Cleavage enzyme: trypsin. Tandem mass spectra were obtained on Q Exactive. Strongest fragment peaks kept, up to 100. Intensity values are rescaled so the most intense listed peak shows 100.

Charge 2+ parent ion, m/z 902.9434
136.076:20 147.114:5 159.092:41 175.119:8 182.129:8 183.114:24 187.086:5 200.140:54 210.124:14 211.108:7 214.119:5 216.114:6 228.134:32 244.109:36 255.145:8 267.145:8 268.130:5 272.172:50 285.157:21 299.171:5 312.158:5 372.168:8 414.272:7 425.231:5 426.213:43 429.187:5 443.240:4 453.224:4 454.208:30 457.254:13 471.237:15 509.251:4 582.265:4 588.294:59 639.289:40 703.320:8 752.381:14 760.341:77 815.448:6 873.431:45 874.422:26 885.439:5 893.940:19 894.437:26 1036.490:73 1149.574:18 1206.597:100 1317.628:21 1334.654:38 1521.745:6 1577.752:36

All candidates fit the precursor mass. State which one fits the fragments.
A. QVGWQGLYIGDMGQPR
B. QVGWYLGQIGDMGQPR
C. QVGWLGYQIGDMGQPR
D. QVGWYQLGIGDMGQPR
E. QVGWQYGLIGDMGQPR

Answer A: QVGWQGLYIGDMGQPR.

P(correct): 99%
Explained peaks: 175.119: y1, 272.172: y2, 457.254: y4, 588.294: y5, 703.320: y6, 760.341: y7, 873.431: y8, 1036.490: y9, 1149.574: y10, 1206.597: y11, 1334.654: y12, 1577.752: y14, 228.134: b2, 285.157: b3, 471.237: b4, 255.145: y2-NH3, 1317.628: y12-NH3, 210.124: b2-H2O, 211.108: b2-NH3, 267.145: b3-H2O, 268.130: b3-NH3, 453.224: b4-H2O, 454.208: b4-NH3, 582.265: b5-NH3, 639.289: b6-NH3, 752.381: b7-NH3, 200.140: a2, 443.240: a4, 893.940: precursor-H2O++, 894.437: precursor-NH3++, 216.114: int GW-CO, 244.109: int GW, 299.171: int QGL, 372.168: int GWQ, 429.187: int GWQG, 136.076: immonium Y, 159.092: immonium W